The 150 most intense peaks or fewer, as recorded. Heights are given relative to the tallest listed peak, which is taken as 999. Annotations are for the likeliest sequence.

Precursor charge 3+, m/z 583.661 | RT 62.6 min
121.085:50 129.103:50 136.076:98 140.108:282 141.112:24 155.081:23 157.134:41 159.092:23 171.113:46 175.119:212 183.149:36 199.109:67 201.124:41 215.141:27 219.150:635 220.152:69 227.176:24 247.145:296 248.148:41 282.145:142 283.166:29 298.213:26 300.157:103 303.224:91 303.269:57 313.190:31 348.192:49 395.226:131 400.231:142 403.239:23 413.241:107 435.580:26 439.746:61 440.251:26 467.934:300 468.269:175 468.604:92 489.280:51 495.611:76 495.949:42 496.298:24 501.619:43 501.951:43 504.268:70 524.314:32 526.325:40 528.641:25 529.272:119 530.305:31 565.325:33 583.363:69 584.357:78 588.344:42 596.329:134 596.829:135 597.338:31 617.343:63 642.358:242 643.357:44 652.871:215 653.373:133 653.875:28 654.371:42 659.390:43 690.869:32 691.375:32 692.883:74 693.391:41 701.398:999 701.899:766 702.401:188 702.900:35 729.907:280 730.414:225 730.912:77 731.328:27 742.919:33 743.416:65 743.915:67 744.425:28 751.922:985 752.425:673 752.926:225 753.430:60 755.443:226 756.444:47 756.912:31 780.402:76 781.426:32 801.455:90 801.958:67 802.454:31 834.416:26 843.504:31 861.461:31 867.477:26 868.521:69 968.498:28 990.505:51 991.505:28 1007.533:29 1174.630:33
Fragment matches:
* 175.119 = y(1) +R
* 565.325 = y(4) +AYR
* 283.166 = y(4)++
* 439.746 = y(7)++ +ALE
* 1007.533 = y(8) +E
* 504.268 = y(8)++
* 596.329 = y(9)++ +K[+56.0262]
* 652.871 = y(10)++ +L
* 701.398 = y(11)++ +P
* 467.934 = y(11)+++
* 751.922 = y(12)++ +T
* 501.619 = y(12)+++
* 801.455 = y(13)++ +V
* 247.145 = b(2) +FV
* 348.192 = b(3) +T
* 395.226 = y(6)-H2O++
* 861.461 = y(7)-NH3
* 990.505 = y(8)-NH3
* 1174.630 = y(9)-NH3
* 692.883 = y(11)-NH3++
* 742.919 = y(12)-H2O++
* 219.150 = a(2)
* 171.113 = TP-CO internal
* 199.109 = TP internal
* 201.124 = VT internal
* 298.213 = LK[+56.0262] internal
* 136.076 = imm(Y)
* 220.152 = a(2) isotope
* 248.148 = b(2) isotope
* 440.251 = y(7)++ isotope
* 468.269 = y(11)+++ isotope
* 468.604 = y(11)+++ 2nd isotope
* 501.951 = y(12)+++ isotope
* 596.829 = y(9)++ isotope
* 653.373 = y(10)++ isotope
* 653.875 = y(10)++ 2nd isotope
* 654.371 = y(10)++ 3rd isotope
* 693.391 = y(11)-NH3++ isotope
* 701.899 = y(11)++ isotope
* 702.401 = y(11)++ 2nd isotope
* 702.900 = y(11)++ 3rd isotope
* 752.425 = y(12)++ isotope
* 752.926 = y(12)++ 2nd isotope
* 753.430 = y(12)++ 3rd isotope
* 801.958 = y(13)++ isotope
* 802.454 = y(13)++ 2nd isotope
* 991.505 = y(8)-NH3 isotope
Candidates, best first:
1) FVTPLK[+56.0262]EALEAYRR - 90%
Theoretical neutral mass: 1747.9621 Da
Intensity explained: 67%
Bonds covered: 9 of 13
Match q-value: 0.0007
Precursor neutral mass: 1747.961 Da
Residues the ladder does not order: A8-E10, A11-R13

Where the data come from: Organism: Homo sapiens. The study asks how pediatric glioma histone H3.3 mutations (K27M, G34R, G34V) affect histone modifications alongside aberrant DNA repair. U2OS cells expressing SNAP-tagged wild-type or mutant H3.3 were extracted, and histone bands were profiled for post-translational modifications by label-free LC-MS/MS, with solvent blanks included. Sample conditions: strain: U2OS; material: cells (histone gel bands from total extract). Cleaved with trypsin. Tandem mass spectra were obtained on Q Exactive HF by means of HCD fragmentation.